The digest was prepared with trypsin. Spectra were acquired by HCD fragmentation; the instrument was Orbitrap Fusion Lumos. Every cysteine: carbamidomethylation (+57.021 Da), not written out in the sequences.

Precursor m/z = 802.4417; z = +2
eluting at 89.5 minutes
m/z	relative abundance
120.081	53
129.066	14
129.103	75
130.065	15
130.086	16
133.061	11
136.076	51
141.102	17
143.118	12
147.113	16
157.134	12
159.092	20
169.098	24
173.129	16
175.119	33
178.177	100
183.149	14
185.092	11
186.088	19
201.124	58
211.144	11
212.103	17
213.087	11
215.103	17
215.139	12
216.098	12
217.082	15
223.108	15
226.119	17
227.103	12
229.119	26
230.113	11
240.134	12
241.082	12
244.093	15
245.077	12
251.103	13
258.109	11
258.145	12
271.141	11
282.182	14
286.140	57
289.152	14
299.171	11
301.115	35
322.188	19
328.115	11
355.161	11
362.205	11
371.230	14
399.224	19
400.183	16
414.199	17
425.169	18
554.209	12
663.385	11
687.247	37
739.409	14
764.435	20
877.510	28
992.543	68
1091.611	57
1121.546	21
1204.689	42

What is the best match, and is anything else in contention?
  VDGQLVN[+0.9840]LTLVEFR, near certain, 99%

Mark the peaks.
120.081 imm. F, 175.119 y(1), 215.103 b(2), 299.171 internal GQL, 301.115 internal DGQ, 322.188 y(2), 400.183 b(4), 414.199 internal DGQL, 663.385 y(5), 764.435 y(6), 877.510 y(7), 992.543 y(8), 1091.611 y(9), 1204.689 y(10)

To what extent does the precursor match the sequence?
Since the calculated m/z is 802.4381, the error works out to +4.4 ppm.

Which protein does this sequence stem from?
Contactin-associated protein 1 (Cntnap1, O54991, Mus musculus), residues 513 to 526.